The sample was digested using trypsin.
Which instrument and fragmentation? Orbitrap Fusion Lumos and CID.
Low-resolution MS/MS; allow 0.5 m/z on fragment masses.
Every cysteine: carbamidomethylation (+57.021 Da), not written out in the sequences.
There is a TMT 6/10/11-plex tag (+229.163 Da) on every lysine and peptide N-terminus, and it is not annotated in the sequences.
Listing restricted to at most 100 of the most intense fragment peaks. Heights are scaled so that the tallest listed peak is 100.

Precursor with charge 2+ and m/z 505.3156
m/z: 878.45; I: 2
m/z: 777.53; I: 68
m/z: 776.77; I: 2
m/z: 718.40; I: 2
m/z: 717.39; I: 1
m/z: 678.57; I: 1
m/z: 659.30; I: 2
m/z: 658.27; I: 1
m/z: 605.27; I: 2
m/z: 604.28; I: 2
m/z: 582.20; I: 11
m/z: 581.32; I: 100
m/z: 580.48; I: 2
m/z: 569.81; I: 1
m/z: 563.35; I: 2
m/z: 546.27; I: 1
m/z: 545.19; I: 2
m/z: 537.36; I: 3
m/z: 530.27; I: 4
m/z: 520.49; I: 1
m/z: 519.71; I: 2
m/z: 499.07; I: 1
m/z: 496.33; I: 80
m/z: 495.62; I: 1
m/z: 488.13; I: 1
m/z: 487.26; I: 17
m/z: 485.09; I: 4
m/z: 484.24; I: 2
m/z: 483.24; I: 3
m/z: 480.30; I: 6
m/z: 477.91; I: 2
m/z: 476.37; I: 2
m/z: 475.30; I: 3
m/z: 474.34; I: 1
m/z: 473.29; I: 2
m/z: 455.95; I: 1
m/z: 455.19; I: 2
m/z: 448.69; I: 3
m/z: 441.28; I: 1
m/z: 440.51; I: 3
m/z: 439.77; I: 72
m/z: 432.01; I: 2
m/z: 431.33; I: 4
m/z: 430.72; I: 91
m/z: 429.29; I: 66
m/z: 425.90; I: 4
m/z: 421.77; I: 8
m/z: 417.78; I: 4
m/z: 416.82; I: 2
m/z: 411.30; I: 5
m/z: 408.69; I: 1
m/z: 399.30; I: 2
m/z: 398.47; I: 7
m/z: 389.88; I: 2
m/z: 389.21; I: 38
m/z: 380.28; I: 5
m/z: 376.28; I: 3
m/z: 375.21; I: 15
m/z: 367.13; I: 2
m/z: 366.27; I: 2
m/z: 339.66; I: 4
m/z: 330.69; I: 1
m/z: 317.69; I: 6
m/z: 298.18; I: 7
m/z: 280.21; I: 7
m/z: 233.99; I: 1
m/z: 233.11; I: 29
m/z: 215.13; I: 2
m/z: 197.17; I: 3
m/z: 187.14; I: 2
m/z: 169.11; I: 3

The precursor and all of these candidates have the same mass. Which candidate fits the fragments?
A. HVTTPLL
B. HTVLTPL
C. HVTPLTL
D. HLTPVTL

(D)

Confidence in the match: 0.98
Fragment assignments:
215.13 → y2-H2O
233.11 → y2
367.13 → b1
389.21 → b5 2+
411.30 → y4-H2O
429.29 → y4
439.77 → b6 2+
480.30 → b2
496.33 → precursor-H2O 2+
530.27 → y5
563.35 → b3-H2O
581.32 → b3
582.20 → b3 iso1
777.53 → b5
878.45 → b6